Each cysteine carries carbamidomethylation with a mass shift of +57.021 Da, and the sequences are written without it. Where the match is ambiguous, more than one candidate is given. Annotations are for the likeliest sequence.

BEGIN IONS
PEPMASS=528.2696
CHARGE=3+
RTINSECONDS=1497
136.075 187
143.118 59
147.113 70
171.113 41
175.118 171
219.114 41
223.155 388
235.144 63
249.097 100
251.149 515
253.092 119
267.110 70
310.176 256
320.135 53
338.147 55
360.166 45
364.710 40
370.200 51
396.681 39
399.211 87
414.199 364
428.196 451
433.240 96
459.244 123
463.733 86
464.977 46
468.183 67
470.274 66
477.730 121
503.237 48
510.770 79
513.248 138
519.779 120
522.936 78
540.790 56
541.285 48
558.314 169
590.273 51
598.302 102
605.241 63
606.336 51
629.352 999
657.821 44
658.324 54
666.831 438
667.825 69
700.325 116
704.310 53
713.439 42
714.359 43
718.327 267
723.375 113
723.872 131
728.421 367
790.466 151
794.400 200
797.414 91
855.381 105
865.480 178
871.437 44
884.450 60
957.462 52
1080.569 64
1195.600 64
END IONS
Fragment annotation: 175.118 [y1]; 459.244 [y3]; 558.314 [y4]; 629.352 [y5]; 728.421 [y6]; 364.710 [y6(2+)]; 865.480 [y7]; 433.240 [y7(2+)]; 1080.569 [y9]; 540.790 [y9(2+)]; 1195.600 [y10]; 598.302 [y10(2+)]; 666.831 [y11(2+)]; 723.375 [y12(2+)]; 251.149 [b2]; 503.237 [b4]; 590.273 [b5]; 718.327 [b6]; 855.381 [b7]; 428.196 [b7(2+)]; 477.730 [b8(2+)]; 513.248 [b9(2+)]; 541.285 [y4-NH3]; 657.821 [y11-H2O(2+)]; 658.324 [y11-NH3(2+)]; 714.359 [y12-H2O(2+)]; 370.200 [b3-H2O]; 223.155 [a2]; 143.118 [VA-CO internal]; 171.113 [VA internal]; 253.092 [HD internal]; 468.183 [HDSQ internal]; 723.872 [y12(2+) 13C]
Putative IDs:
  HLHDSQHVAVFHR (99%)
Modifications: none | Monoisotopic mass: 1581.7913 Da | Explained intensity: 66% | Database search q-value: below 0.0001 | Measured neutral mass: 1581.787 Da

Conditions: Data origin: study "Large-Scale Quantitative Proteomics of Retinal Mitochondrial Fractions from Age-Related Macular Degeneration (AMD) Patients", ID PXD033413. The specimen is from Homo sapiens. Sample conditions: material: retinal pigment epithelium, organelle-enriched fraction; clinical group: early AMD (Minnesota Grading System stage 2). The protease used was trypsin. The mass spectrometer used for acquisition was Orbitrap Fusion Lumos.